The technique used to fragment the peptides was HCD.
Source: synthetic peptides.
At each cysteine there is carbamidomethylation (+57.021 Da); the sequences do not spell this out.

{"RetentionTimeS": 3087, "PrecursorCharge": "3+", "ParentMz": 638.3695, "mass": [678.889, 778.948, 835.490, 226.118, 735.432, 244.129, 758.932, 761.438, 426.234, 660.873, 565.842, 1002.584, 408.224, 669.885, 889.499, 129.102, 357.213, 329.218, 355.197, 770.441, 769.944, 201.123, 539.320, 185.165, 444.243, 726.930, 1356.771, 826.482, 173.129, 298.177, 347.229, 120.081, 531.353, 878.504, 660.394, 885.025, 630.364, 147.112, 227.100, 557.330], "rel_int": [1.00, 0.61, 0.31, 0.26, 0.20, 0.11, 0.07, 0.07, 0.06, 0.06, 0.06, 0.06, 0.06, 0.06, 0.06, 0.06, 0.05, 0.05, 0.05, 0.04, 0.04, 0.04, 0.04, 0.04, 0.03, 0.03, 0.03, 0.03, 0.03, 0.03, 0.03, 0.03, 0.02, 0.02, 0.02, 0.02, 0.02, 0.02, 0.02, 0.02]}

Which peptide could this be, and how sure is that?
GSVISLPEKLQTELASLK
Chance of being right: 0.99
Alternative assignments: none

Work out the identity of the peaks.
678.889 y12²⁺
778.948 y14²⁺
835.490 y15²⁺
226.118 b3-H2O
735.432 y13²⁺
244.129 b3
761.438 y7
426.234 b5-H2O
565.842 y10²⁺
1002.584 y9
669.885 y12-H2O²⁺
889.499 y8
129.102 y1-H2O
357.213 b4
329.218 y3-H2O
355.197 int PEK
770.441 y14-NH3²⁺
769.944 y14-H2O²⁺
201.123 y4-NH3²⁺
539.320 b6-H2O
444.243 b5
1356.771 y12
826.482 y15-H2O²⁺
298.177 int SLP
347.229 y3
531.353 y5
660.394 y6
885.025 y16²⁺
630.364 y11²⁺
147.112 y1
227.100 int PE
557.330 b6

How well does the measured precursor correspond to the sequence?
Against the calculated m/z of 638.3700, the error is -0.7 ppm.

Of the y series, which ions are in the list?
y1, y3, y5, y6, y7, y8, y9, y10, y11, y12, y13, y14, y15 and y16.